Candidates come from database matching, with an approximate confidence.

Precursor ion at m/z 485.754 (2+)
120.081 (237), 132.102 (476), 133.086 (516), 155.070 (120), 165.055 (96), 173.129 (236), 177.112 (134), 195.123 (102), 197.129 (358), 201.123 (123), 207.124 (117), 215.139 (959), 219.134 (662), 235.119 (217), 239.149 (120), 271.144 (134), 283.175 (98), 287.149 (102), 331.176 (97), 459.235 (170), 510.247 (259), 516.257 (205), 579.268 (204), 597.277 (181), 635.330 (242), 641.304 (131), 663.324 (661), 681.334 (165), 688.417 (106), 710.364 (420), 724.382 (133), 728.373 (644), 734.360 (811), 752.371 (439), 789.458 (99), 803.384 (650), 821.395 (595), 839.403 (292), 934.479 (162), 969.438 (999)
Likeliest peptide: ELPHGFASL
Match probability: 0.99
Alternative assignments: none in contention
Share of listed intensity explained: 61% | Protein's organism: Homo sapiens
Fragment ions: immonium F at 120.081 | y1 at 132.102 | y2-H2O at 201.123 | internal-PH-CO at 207.124 | a2 at 215.139 | y2 at 219.134 | internal-PH at 235.119 | b4-H2O at 459.235 | internal-PHGFA at 510.247 | b5-H2O at 516.257 | internal-PHGFAS at 597.277 | b6-H2O at 663.324 | b6 at 681.334 | y7-H2O at 710.364 | y7 at 728.373 | b7-H2O at 734.360 | b7 at 752.371 | b8-H2O at 821.395 | b8 at 839.403

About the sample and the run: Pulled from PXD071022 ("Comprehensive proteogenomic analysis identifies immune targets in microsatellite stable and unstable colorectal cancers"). Sample source (organism): Homo sapiens. Frozen tumour tissue was homogenised and lysed in CHAPS. MHC I complexes were immunoprecipitated with W6/32, eluted with acid and peptides desalted on C18 stage tips. Runs used a nanoLC Aurora 25 cm C18 column with a 106 min gradient on an Orbitrap Ascend in DDA mode. Sample conditions: material: primary tumor tissue (colon); clinical group: colorectal adenocarcinoma; extract: HLA class I peptides (W6/32 immunoprecipitation). Protease: none. Spectra were acquired on Orbitrap Ascend.